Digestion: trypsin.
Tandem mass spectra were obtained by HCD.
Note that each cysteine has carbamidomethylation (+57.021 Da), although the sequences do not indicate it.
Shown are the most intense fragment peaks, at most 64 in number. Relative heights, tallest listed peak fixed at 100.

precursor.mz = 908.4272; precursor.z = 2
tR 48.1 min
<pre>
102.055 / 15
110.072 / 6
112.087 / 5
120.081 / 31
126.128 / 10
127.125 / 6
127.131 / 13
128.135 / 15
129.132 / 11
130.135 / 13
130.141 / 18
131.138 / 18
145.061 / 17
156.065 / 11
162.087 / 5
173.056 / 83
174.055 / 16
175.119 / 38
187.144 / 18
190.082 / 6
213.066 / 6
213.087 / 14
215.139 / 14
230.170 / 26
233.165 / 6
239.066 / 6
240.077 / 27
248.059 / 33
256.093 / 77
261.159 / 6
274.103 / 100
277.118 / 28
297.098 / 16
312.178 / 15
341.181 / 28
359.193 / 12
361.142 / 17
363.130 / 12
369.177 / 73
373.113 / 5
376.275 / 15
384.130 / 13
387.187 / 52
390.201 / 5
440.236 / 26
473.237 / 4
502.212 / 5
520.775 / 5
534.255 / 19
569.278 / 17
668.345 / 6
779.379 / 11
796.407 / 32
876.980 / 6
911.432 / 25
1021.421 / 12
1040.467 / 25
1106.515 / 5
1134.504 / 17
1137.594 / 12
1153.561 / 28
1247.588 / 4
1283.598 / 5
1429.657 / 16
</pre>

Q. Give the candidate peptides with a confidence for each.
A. (+43.01)-ETIFELEDQVEQHR, 99%

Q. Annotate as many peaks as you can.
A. 175.119: y1, 312.178: y2, 440.236: y3, 569.278: y4, 668.345: y5, 796.407: y6, 911.432: y7, 1040.467: y8, 1153.561: y9, 1429.657: y11, 173.056: b1, 274.103: b2, 387.187: b3, 534.255: b4, 1247.588: b10, 779.379: y6-NH3, 256.093: b2-H2O, 369.177: b3-H2O, 145.061: a1, 359.193: a3, 187.144: int TI-CO, 215.139: int TI, 233.165: int IF-CO, 261.159: int IF, 277.118: int FE, 390.201: int IFE, 102.055: immonium E, 110.072: immonium H, 112.087: immonium R-NH3, 120.081: immonium F

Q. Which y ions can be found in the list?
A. y1, y2, y3, y4, y5, y6, y7, y8, y9 and y11.

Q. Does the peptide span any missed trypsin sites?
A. Missed cleavages: none.

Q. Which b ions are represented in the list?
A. b1, b2, b3, b4 and b10.

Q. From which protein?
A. Cytospin-B (SPECC1, Q5M775), residues 663 to 676.